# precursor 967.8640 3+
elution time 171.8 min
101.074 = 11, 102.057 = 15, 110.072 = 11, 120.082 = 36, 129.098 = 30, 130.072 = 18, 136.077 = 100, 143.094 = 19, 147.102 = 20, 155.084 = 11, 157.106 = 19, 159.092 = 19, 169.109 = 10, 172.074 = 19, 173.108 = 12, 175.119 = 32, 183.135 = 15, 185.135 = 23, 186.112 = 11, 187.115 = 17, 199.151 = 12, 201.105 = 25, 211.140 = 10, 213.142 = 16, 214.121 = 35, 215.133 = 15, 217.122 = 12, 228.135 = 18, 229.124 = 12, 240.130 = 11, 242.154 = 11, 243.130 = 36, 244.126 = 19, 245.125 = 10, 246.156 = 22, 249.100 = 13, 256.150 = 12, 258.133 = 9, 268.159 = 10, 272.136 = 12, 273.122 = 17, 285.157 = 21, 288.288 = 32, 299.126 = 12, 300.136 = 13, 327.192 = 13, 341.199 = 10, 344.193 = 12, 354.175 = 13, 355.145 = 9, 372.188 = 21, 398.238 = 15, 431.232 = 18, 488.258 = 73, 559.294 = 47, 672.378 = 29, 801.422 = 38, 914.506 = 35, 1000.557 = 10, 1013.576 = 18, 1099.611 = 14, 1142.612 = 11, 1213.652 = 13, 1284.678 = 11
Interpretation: VGSGAPIYLAAVLEYLAAEVLELAGNAAR (0.99)
Calculated mass: 2900.5648 Da
Matched intensity: 42%
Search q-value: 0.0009
Neutral mass: 2900.570 Da
Residues the ladder does not order: V1-S3, G4-A5, P6-A11, L13-L16, N26-A27
Identified fragments:
101.074 = 11 = n/a, 102.057 = 15 = n/a, 110.072 = 11 = n/a, 120.082 = 36 = n/a, 129.098 = 30 = n/a, 130.072 = 18 = n/a, 136.077 = 100 = Y immonium, 143.094 = 19 = n/a, 147.102 = 20 = n/a, 155.084 = 11 = n/a, 157.106 = 19 = n/a, 159.092 = 19 = n/a, 169.109 = 10 = n/a, 172.074 = 19 = n/a, 173.108 = 12 = n/a, 175.119 = 32 = y(1), 183.135 = 15 = n/a, 185.135 = 23 = n/a, 186.112 = 11 = n/a, 187.115 = 17 = n/a, 199.151 = 12 = n/a, 201.105 = 25 = n/a, 211.140 = 10 = n/a, 213.142 = 16 = n/a, 214.121 = 35 = n/a, 215.133 = 15 = n/a, 217.122 = 12 = n/a, 228.135 = 18 = n/a, 229.124 = 12 = n/a, 240.130 = 11 = n/a, 242.154 = 11 = n/a, 243.130 = 36 = n/a, 244.126 = 19 = b(3), 245.125 = 10 = n/a, 246.156 = 22 = y(2), 249.100 = 13 = n/a, 256.150 = 12 = n/a, 258.133 = 9 = n/a, 268.159 = 10 = n/a, 272.136 = 12 = n/a, 273.122 = 17 = n/a, 285.157 = 21 = n/a, 288.288 = 32 = n/a, 299.126 = 12 = n/a, 300.136 = 13 = n/a, 327.192 = 13 = n/a, 341.199 = 10 = n/a, 344.193 = 12 = a(5), 354.175 = 13 = b(5)-H2O, 355.145 = 9 = n/a, 372.188 = 21 = b(5), 398.238 = 15 = n/a, 431.232 = 18 = y(4), 488.258 = 73 = y(5), 559.294 = 47 = y(6), 672.378 = 29 = y(7), 801.422 = 38 = y(8), 914.506 = 35 = y(9), 1000.557 = 10 = b(11), 1013.576 = 18 = y(10), 1099.611 = 14 = b(12), 1142.612 = 11 = y(11), 1213.652 = 13 = y(12), 1284.678 = 11 = y(13)

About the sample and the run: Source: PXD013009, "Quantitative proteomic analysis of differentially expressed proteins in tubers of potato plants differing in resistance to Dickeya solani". Sample from Solanum tuberosum. Experimental condition: material: tuber tissue. Digestion of the proteins employed trypsin. The experiment used Q Exactive as its mass spectrometer.